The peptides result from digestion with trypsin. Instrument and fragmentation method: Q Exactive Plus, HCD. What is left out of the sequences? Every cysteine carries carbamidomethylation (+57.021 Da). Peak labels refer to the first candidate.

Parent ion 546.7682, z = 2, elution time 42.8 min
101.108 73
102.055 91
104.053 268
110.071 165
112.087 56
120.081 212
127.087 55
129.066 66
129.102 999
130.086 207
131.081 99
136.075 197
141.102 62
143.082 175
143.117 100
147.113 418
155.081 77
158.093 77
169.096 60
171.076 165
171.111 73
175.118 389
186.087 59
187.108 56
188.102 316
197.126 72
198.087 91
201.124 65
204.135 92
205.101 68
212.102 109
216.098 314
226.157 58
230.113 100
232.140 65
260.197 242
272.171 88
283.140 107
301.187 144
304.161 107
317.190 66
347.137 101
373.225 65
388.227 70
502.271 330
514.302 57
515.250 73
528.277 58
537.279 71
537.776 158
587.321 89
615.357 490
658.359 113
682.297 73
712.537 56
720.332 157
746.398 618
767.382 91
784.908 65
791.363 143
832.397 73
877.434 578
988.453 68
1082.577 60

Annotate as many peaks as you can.
175.118 y1 +R; 317.190 y3 +AA; 388.227 y4 +A; 502.271 y5 +N; 615.357 y6 +I; 746.398 y7 +M; 877.434 y8 +M; 216.098 b2 +NT; 347.137 b3 +M; 158.093 y1-17; 198.087 b2-18; 188.102 a2; 104.053 imm. M; 112.087 imm. R-17

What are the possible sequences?
- NTMMINAAAR - 99%